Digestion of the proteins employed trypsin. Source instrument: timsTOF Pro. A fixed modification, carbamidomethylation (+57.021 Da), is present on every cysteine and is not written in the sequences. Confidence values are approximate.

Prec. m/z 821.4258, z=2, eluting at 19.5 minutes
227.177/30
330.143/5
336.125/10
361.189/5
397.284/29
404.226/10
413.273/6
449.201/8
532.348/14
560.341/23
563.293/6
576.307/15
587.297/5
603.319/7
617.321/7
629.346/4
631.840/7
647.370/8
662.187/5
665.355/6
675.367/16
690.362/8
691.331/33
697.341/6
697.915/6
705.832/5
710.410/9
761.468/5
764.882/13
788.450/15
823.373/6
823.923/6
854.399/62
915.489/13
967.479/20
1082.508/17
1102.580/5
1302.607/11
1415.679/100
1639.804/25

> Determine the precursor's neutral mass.
It is 1640.837 Da, since (m/z − 1.00728) × 2 gives that value.

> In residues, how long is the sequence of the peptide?
Length: 14 residues.

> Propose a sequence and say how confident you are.
LIIGYDIYDTAQTR
Confidence in the match: 99%

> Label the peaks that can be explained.
404.226 -> y3, 576.307 -> y5, 691.331 -> y6, 854.399 -> y7, 967.479 -> y8, 1082.508 -> y9, 1302.607 -> y11, 1415.679 -> y12, 764.882 -> y13^2, 227.177 -> b2, 397.284 -> b4, 560.341 -> b5, 675.367 -> b6, 788.450 -> b7, 532.348 -> a5, 647.370 -> a6, 449.201 -> internal-IGYD

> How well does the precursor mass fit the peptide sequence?
The computed m/z is 821.4278; the error is therefore -2.4 ppm.

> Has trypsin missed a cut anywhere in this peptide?
It has none.

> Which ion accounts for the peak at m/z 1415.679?
At m/z 1415.679 the ion is y12, which denotes the last 12 residues (IGYDIYDTAQTR), charge 1+.

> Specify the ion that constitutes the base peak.
m/z 1415.679 represents y12, namely the last 12 residues (IGYDIYDTAQTR), charge 1+.